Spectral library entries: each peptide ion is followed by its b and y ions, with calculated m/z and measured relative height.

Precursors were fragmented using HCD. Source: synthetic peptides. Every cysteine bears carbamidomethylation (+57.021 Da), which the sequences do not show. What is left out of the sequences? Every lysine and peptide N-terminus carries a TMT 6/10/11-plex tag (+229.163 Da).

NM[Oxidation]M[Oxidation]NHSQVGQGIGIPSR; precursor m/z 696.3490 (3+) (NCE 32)
175.119 16 y1
262.151 3 y2
344.213 3 b1
359.204 48 y3
445.197 21 b5 2+
472.288 4 y4
488.713 26 b6 2+
491.249 3 b2
529.309 33 y5
552.742 27 b7 2+
602.276 19 b8 2+
630.787 5 b9 2+
638.284 3 b3
642.393 10 y6
668.360 7 y13 2+
694.816 7 b10 2+
699.415 37 y7
723.327 10 b11 2+
725.381 3 y14 2+
752.327 11 b4
779.869 4 b12 2+
808.380 10 b13 2+
827.473 16 y8
864.922 4 b14 2+
884.495 100 y9
889.386 5 b5
983.563 49 y10
1111.622 29 y11
1198.654 34 y12

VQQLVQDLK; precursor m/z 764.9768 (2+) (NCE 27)
329.239 39 b1
376.276 27 y1
457.297 17 b2
489.360 100 y2
585.356 14 b3
600.861 3 y8 2+
604.387 11 y3
698.440 15 b4
732.445 23 y4
797.508 12 b5
831.514 10 y5
925.567 3 b6
944.598 4 y6
1040.594 25 b7
1072.656 3 y7
1153.678 4 b8
1200.715 7 y8

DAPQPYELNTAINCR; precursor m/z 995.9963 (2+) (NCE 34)
175.119 14 y1
335.150 6 y2
345.197 100 b1
416.234 100 b2
449.193 13 y3
513.287 19 b3
562.277 7 y4
633.314 11 y5
641.346 86 b4
675.827 7 y11 2+
734.361 11 y6
738.398 2 b5
788.383 4 y13 2+
823.901 3 y14 2+
848.404 13 y7
901.462 11 b6
961.488 27 y8
1030.504 23 b7
1090.531 11 y9
1143.588 10 b8
1253.594 7 y10
1257.631 6 b9
1350.647 80 y11
1358.679 4 b10
1429.716 5 b11
1478.706 6 y12
1542.800 3 b12
1575.758 52 y13
1646.796 24 y14
1816.874 3 b14

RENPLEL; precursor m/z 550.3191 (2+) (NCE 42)
132.102 12 y1
261.145 2 y2
363.708 100 b4 2+
386.271 9 b1
420.250 36 b5 2+
471.281 14 y4
484.772 32 b6 2+
515.314 5 b2
585.324 2 y5
629.357 20 b3
726.410 7 b4
839.494 4 b5
968.536 3 b6

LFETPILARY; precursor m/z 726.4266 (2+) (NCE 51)
182.081 2 y1
338.182 6 y2
343.254 67 b1
409.219 5 y3
490.323 55 b2
522.303 5 y4
619.365 100 b3
635.388 3 y5
720.413 65 b4
732.440 7 y6
817.466 4 b5
833.488 3 y7
930.550 4 b6
962.531 1 y8
1114.671 2 b8